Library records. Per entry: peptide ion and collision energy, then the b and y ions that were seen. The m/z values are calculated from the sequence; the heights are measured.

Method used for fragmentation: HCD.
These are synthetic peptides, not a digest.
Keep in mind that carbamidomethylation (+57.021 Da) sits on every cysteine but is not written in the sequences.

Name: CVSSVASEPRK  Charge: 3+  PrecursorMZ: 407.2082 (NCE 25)
147.113 12 y1
200.637 1 y3++
260.106 7 b2
308.674 2 y5++
344.193 7 y6++
347.138 2 b3
393.727 7 y7++
400.267 17 y3
434.170 2 b4
437.243 7 y8++
480.759 57 y9++
529.309 4 y4
530.293 6 y10++
533.239 4 b5
537.256 100 b10++
604.276 10 b6
616.341 21 y5
687.378 14 y6

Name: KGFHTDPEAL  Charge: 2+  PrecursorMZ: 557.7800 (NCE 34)
132.102 75 y1
186.124 3 b2
203.139 69 y2
286.153 1 b5++
332.182 2 y3
333.192 5 b3
343.666 35 b6++
392.193 30 b7++
429.234 25 y4
456.714 82 b8++
470.251 29 b4
492.233 46 b9++
544.261 1 y5
571.299 10 b5
645.309 1 y6
686.326 100 b6
782.368 2 y7
783.378 5 b7
912.421 48 b8
983.458 26 b9
986.458 2 y9

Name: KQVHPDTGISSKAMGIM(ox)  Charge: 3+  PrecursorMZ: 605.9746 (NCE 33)
166.053 100 y1
279.137 7 y2
336.159 5 y3
353.188 14 b6++
432.222 17 b8++
467.199 6 y4
488.764 8 b9++
493.288 29 b4
639.844 4 b12++
662.318 4 y13++
675.362 13 b13++
705.368 3 b6
769.393 5 b15++
825.935 4 b16++
840.395 20 y8
863.437 14 b8
976.521 5 b9

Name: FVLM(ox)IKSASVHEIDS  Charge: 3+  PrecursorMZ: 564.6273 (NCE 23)
106.050 18 y1
221.077 7 y2
247.144 19 b2
507.264 4 b4
615.339 3 b11++
666.827 5 y12++
679.860 8 b12++
723.369 100 y13++
736.403 10 b13++
793.916 25 b14++

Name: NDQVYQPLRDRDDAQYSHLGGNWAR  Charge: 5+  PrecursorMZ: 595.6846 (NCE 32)
175.119 17 y1
230.077 15 b2
358.136 9 b3
387.206 5 y7++
455.736 10 y8++
546.278 5 y4
582.608 7 y15+++
603.300 12 y5
660.321 100 y6
680.331 18 y12++
743.030 6 y19+++
773.405 50 y7
808.377 5 b13++
873.093 4 y22+++
873.409 11 y15++
910.464 14 y8
958.463 4 b8
997.496 4 y9

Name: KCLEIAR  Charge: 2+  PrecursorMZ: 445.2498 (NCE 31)
175.119 26 y1
246.156 5 y2
289.133 8 b2
359.240 15 y3
381.202 3 y6++
488.283 24 y4
531.260 1 b4
601.367 64 y5
644.344 1 b5
715.381 1 b6
761.397 100 y6

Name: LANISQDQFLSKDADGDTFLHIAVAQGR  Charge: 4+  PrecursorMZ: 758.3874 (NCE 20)
175.119 3 y1
185.128 17 b2
299.171 32 b3
412.255 14 b4
426.246 2 y8++
431.236 2 y4
499.287 3 b5
530.305 2 y5
601.342 7 y6
606.846 5 y11++
627.346 2 b6
634.322 4 y18+++
672.017 3 y19+++
692.870 6 y13++
714.426 4 y7
721.039 5 y20+++
730.873 10 b13++
742.373 6 b7
750.384 19 y14++
763.726 3 y21+++
766.391 4 b14++
773.041 4 b21+++
785.902 5 y15++
802.068 11 y22+++
843.416 6 y16++
844.754 15 y23+++
873.765 100 y24+++
911.459 20 y25+++
949.474 26 y26+++
1033.987 3 b19++

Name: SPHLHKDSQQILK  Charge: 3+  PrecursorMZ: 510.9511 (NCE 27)
147.113 32 y1
185.092 30 b2
260.197 13 y2
322.151 12 b3
350.698 13 b6++
373.281 2 y3
408.212 13 b7++
435.235 8 b4
451.728 2 b8++
480.280 30 y8++
501.340 4 y4
548.809 46 y9++
572.294 8 b5
579.786 17 b10++
605.351 48 y10++
629.398 2 y5
636.328 43 b11++
673.881 100 y11++
692.870 22 b12++
716.430 25 y6
722.407 10 y12++
831.457 30 y7
959.552 10 y8
1096.611 6 y9

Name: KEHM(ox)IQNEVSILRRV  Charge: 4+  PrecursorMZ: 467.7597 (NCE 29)
118.086 3 y1
198.106 2 b3++
258.145 2 b2
271.623 10 b4++
272.190 1 y4++
274.187 1 y2
328.165 12 b5++
328.732 1 y5++
372.248 11 y6++
392.195 11 b6++
395.204 12 b3
405.239 1 y10+++
421.782 27 y7++
442.933 1 y11+++
449.216 3 b7++
486.303 23 y8++
491.945 3 y12+++
513.737 4 b8++
532.284 1 b13+++
537.631 6 y13+++
542.239 9 b4
543.325 100 y9++
580.646 3 y14+++
607.354 56 y10++
663.896 14 y11++
737.414 2 y12++

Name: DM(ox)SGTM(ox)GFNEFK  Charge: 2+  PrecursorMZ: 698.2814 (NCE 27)
147.113 18 y1
263.070 76 b2
294.181 40 y2
350.102 20 b3
407.123 4 b4
423.224 9 y3
444.700 2 y7++
495.223 4 y8++
508.171 6 b5
523.734 2 y9++
537.267 24 y4
567.250 9 y10++
640.768 7 y11++
655.206 3 b6
684.335 10 y5
741.357 52 y6
859.296 3 b8
888.392 32 y7
973.339 2 b9
989.440 24 y8
1046.461 46 y9
1102.382 5 b10
1133.493 100 y10
1249.450 1 b11

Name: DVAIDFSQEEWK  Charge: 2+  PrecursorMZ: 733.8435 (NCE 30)
147.113 6 y1
215.103 68 b2
286.140 80 b3
333.192 14 y2
399.224 5 b4
462.235 7 y3
514.251 2 b5
591.277 10 y4
661.319 1 b6
719.336 7 y5
806.368 28 y6
953.436 34 y7
1068.463 100 y8
1181.547 29 y9
1252.584 29 y10

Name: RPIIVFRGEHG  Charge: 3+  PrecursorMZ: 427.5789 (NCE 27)
213.098 5 y2
254.161 1 b2
367.245 10 b3
399.162 3 y4
401.204 2 y7++
441.787 3 b7++
457.746 2 y8++
470.298 2 b8++
480.329 13 b4
514.288 1 y9++
534.819 100 b9++
555.263 1 y5
562.814 14 y10++
579.398 4 b5
603.349 2 b10++
702.332 6 y6
801.400 6 y7
914.484 5 y8
1027.568 1 y9
1124.621 2 y10

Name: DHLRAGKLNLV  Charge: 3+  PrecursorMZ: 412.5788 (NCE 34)
118.086 44 y1
231.170 18 y2
253.093 100 b2
261.643 12 b4++
297.161 2 b5++
325.672 4 b6++
345.213 1 y3
366.177 14 b3
389.720 21 b7++
435.780 2 y8++
446.262 30 b8++
492.322 12 y9++
503.283 26 b9++
522.278 4 b4
559.825 5 b10++
593.315 1 b5
650.337 5 b6
714.451 1 y7
778.432 6 b7
891.516 4 b8
1005.559 1 b9

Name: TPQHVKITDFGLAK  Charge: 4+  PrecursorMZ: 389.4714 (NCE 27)
147.113 38 y1
166.121 6 y3++
194.631 5 y4++
199.108 5 b2
218.150 63 y2
232.616 2 b4++
268.166 8 y5++
331.234 29 y3
340.854 8 b9+++
346.198 2 b6++
388.255 100 y4
389.877 4 b10+++
402.740 11 b7++
453.264 7 b8++
464.225 6 b4
470.258 2 b13+++
485.277 36 y13+++
496.792 4 y9++
510.777 57 b9++
535.324 23 y5
563.294 15 b5
584.311 1 b10++
612.822 5 b11++
614.856 7 y11++
650.351 8 y6
678.885 2 y12++
691.389 7 b6
751.398 14 y7
804.473 2 b7
864.483 5 y8
992.578 4 y9